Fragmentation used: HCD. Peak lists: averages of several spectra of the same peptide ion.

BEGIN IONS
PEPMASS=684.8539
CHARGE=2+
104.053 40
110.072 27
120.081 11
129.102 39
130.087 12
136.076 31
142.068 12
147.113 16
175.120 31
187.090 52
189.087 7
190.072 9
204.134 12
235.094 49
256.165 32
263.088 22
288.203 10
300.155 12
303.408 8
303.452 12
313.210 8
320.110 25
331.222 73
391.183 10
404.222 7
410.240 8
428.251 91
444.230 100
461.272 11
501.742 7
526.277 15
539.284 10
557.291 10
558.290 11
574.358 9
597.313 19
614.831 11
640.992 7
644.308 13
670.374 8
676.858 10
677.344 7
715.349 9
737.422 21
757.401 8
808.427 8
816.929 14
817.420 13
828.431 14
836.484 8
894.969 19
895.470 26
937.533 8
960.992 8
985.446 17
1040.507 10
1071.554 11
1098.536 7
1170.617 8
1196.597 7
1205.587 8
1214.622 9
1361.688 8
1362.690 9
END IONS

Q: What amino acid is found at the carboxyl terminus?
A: Lysine (K)

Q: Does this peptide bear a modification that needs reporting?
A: Modifications to report: none.

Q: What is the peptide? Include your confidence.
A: DTTNTVYISGIGK, probability 0.99

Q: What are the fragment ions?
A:
y1+: 147.113
y2+: 204.134
y5+: 461.272
y6+: 574.358
y7+: 737.422
y8+: 836.484
y9+: 937.533
y1-H2O+: 129.102
y1-NH3+: 130.087
y8-NH3++: 410.240
b12-NH3+: 1205.587
a2+: 189.087
Imm-Y: 136.076

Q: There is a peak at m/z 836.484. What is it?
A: The peak at m/z 836.484 comes from y8+, that is, the last 8 residues (VYISGIGK), charge 1+.